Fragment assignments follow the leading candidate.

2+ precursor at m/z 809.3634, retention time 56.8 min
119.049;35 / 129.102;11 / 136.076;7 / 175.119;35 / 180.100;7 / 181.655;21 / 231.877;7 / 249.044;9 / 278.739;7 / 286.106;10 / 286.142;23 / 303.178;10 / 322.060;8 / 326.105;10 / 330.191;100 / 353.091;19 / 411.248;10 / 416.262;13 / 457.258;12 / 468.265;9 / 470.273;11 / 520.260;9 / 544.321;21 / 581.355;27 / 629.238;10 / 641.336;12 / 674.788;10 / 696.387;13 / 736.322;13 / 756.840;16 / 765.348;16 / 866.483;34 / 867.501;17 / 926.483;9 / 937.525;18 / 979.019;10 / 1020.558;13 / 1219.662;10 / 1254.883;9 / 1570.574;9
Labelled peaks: y(1)+ +R at 175.12, y(3)+ +HV at 411.25, y(4)+ +G at 468.27, y(5)+ +L at 581.36, y(6)+ +D at 696.39, y(8)+ +GL at 866.48, y(9)+ +A at 937.53, y(10)-CH4SO+ at 1020.56, b(3)-H2O+ at 286.11, int GLD at 286.14
Call: TSDDDM[+15.9949]AGLDLGHVR
How sure: 0.99
Modified residues: oxidation on M6 | Formula: C64H104N20O27S | Calculated mass: 1616.7100 Da | Mass error: +1.4 ppm | Cleavages seen: 7 of 14 | Species: Mycobacterium tuberculosis | Residues whose order the peaks leave open: T1-M6, G8-L9, H13-V14

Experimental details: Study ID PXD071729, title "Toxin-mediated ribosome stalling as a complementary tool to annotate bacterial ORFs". The sample derives from Mycobacterium tuberculosis H37Rv. The digest was prepared with trypsin. Mass spectrometer used: Orbitrap Eclipse.